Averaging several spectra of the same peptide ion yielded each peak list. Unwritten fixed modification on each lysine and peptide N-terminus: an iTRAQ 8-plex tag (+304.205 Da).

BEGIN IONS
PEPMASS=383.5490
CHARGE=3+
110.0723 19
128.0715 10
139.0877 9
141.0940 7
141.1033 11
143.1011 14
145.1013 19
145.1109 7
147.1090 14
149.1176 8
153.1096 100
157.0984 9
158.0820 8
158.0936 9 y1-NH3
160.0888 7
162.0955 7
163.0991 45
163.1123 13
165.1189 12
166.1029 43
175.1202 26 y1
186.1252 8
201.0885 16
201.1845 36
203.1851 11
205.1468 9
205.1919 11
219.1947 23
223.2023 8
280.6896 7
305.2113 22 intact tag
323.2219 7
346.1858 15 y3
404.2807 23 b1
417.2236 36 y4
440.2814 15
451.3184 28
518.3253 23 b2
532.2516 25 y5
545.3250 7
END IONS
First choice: VNVDAGNR
Confidence in the match: very strong, 99%
Next best: n/a
PTMs: only the fixed ones
Chemical formula: C40[13C]7H81N16[15N]O16
Theoretical neutral mass: 1147.6252 Da
Explained intensity: 25%
Backbone bonds with an ion: 6 of 7
Order not shown by the fragments: G6-N7

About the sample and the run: organism=Escherichia coli. The spectra were recorded with HCD fragmentation.